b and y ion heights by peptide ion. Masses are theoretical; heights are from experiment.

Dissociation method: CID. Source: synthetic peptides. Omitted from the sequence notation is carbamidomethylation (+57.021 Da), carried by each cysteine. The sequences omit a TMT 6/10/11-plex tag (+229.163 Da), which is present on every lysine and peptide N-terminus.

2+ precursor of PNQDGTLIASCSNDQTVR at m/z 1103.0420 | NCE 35
• 375.235 = 1 = y3
• 441.266 = 6 = b2
• 503.294 = 41 = y4
• 569.324 = 4 = b3
• 618.321 = 4 = y5
• 684.351 = 100 = b4
• 732.363 = 3 = y6
• 732.859 = 1 = y13^2
• 741.373 = 6 = b5
• 819.396 = 7 = y7
• 842.421 = 13 = b6
• 939.934 = 2 = y17^2
• 955.505 = 21 = b7
• 979.426 = 7 = y8
• 1066.458 = 20 = y9
• 1068.589 = 48 = b8
• 1137.495 = 28 = y10
• 1139.626 = 26 = b9
• 1226.658 = 7 = b10
• 1250.579 = 12 = y11
• 1363.663 = 8 = y12
• 1386.688 = 4 = b11
• 1464.711 = 3 = y13
• 1473.720 = 2 = b12
• 1521.733 = 76 = y14
• 1587.763 = 1 = b13
• 1636.760 = 5 = y15
• 1702.790 = 27 = b14
• 1764.818 = 1 = y16
• 1830.849 = 3 = b15
• 1878.861 = 2 = y17
• 1931.897 = 1 = b16

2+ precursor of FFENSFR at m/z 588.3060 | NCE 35
• 175.119 = 13 = y1
• 262.135 = 1 = y4^2
• 322.187 = 10 = y2
• 377.239 = 38 = b1
• 409.219 = 8 = y3
• 523.262 = 95 = y4
• 524.307 = 57 = b2
• 652.305 = 19 = y5
• 653.350 = 100 = b3
• 767.393 = 45 = b4
• 799.373 = 67 = y6
• 854.425 = 79 = b5
• 1001.493 = 52 = b6

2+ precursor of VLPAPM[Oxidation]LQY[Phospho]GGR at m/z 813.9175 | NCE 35
• 289.162 = 1 = y3
• 329.239 = 65 = b1
• 442.323 = 100 = b2
• 509.215 = 2 = y8^2
• 532.192 = 5 = y4
• 539.375 = 4 = b3
• 544.733 = 2 = y9^2
• 593.260 = 4 = y10^2
• 610.413 = 48 = b4
• 649.802 = 14 = y11^2
• 660.250 = 1 = y5
• 773.334 = 28 = y6
• 854.501 = 3 = b6
• 920.370 = 2 = y7
• 967.585 = 5 = b7
• 1017.422 = 31 = y8
• 1088.459 = 16 = y9
• 1095.643 = 4 = b8
• 1185.512 = 78 = y10
• 1298.596 = 20 = y11
• 1338.673 = 1 = b9
• 1452.716 = 3 = b11

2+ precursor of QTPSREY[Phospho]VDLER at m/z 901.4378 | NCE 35
• 304.162 = 2 = y2
• 358.229 = 20 = b1
• 417.246 = 84 = y3
• 437.689 = 2 = y6^2
• 459.276 = 20 = b2
• 502.210 = 4 = y7^2
• 532.273 = 15 = y4
• 556.329 = 4 = b3
• 580.261 = 3 = y8^2
• 586.271 = 4 = b7^2
• 623.777 = 4 = y9^2
• 631.341 = 4 = y5
• 635.805 = 5 = b8^2
• 643.361 = 8 = b4
• 672.303 = 7 = y10^2
• 693.319 = 17 = b9^2
• 722.827 = 10 = y11^2
• 749.861 = 7 = b10^2
• 799.462 = 14 = b5
• 814.382 = 31 = b11^2
• 874.371 = 37 = y6
• 928.505 = 18 = b6
• 1003.413 = 22 = y7
• 1159.514 = 6 = y8
• 1171.535 = 8 = b7
• 1246.546 = 7 = y9
• 1270.603 = 10 = b8
• 1343.599 = 16 = y10
• 1385.630 = 100 = b9
• 1444.647 = 9 = y11
• 1498.714 = 5 = b10
• 1627.757 = 21 = b11

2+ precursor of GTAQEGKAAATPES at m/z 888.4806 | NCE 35
• 332.145 = 4 = y3
• 388.239 = 2 = b2
• 433.193 = 1 = y4
• 459.276 = 3 = b3
• 565.832 = 9 = b7^2
• 587.335 = 8 = b4
• 601.351 = 16 = b8^2
• 636.869 = 32 = b9^2
• 659.346 = 3 = y11^2
• 672.388 = 51 = b10^2
• 716.378 = 12 = b5
• 722.912 = 100 = b11^2
• 745.388 = 1 = y13^2
• 773.399 = 1 = b6
• 1060.584 = 5 = y9
• 1130.657 = 2 = b7
• 1189.626 = 1 = y10
• 1201.694 = 2 = b8
• 1272.731 = 2 = b9
• 1343.768 = 2 = b10
• 1444.816 = 2 = b11

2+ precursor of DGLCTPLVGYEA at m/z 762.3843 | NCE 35
• 345.197 = 17 = b1
• 382.161 = 3 = y3
• 402.219 = 1 = b2
• 439.182 = 22 = y4
• 515.303 = 6 = b3
• 538.251 = 18 = y5
• 651.335 = 4 = y6
• 675.333 = 17 = b4
• 776.381 = 38 = b5
• 849.435 = 12 = y8
• 986.518 = 41 = b7
• 1009.466 = 5 = y9
• 1085.586 = 100 = b8
• 1142.608 = 22 = b9
• 1179.571 = 13 = y11
• 1305.671 = 25 = b10

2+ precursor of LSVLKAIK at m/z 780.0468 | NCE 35
• 343.254 = 30 = b1
• 376.276 = 100 = y1
• 430.286 = 40 = b2
• 459.331 = 13 = y4^2
• 489.360 = 45 = y2
• 500.352 = 15 = b5^2
• 515.873 = 18 = y5^2
• 529.355 = 45 = b3
• 535.871 = 53 = b6^2
• 560.397 = 80 = y3
• 565.407 = 22 = y6^2
• 592.413 = 64 = b7^2
• 608.923 = 67 = y7^2
• 642.439 = 36 = b4
• 917.655 = 62 = y4
• 999.697 = 74 = b5
• 1030.739 = 73 = y5
• 1070.734 = 68 = b6
• 1129.807 = 30 = y6
• 1183.818 = 91 = b7
• 1216.839 = 81 = y7

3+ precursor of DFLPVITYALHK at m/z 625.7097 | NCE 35
• 257.171 = 19 = y2^2
• 313.713 = 17 = y3^2
• 345.197 = 17 = b1
• 349.232 = 16 = y4^2
• 376.276 = 58 = y1
• 430.763 = 5 = y5^2
• 481.287 = 9 = y6^2
• 492.266 = 5 = b2
• 513.335 = 100 = y2
• 537.829 = 18 = y7^2
• 587.363 = 6 = y8^2
• 605.350 = 58 = b3
• 635.890 = 1 = y9^2
• 692.432 = 2 = y10^2
• 697.456 = 21 = y4
• 750.427 = 24 = b11^2
• 765.966 = 2 = y11^2
• 801.471 = 30 = b5
• 860.519 = 22 = y5
• 914.555 = 18 = b6
• 961.567 = 4 = y6
• 1015.603 = 15 = b7
• 1178.666 = 2 = b8
• 1249.703 = 4 = b9
• 1270.772 = 1 = y9
• 1362.787 = 5 = b10

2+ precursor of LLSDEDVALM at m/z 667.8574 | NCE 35
• 263.142 = 33 = y2
• 334.180 = 8 = y3
• 343.254 = 11 = b1
• 456.338 = 8 = b2
• 543.370 = 6 = b3
• 548.275 = 6 = y5
• 658.397 = 89 = b4
• 879.376 = 6 = y8
• 902.467 = 6 = b6
• 992.461 = 6 = y9
• 1001.535 = 19 = b7
• 1072.572 = 100 = b8
• 1185.656 = 6 = b9

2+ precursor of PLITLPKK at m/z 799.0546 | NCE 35
• 376.276 = 11 = y1
• 440.307 = 38 = b2
• 472.339 = 5 = y4^2
• 522.863 = 6 = y5^2
• 553.391 = 46 = b3
• 579.405 = 4 = y6^2
• 611.420 = 11 = b7^2
• 635.947 = 9 = y7^2
• 654.439 = 35 = b4
• 733.534 = 5 = y2
• 767.523 = 59 = b5
• 830.586 = 100 = y3
• 864.576 = 2 = b6
• 943.670 = 26 = y4
• 1044.718 = 71 = y5
• 1157.802 = 24 = y6
• 1221.833 = 6 = b7
• 1270.886 = 5 = y7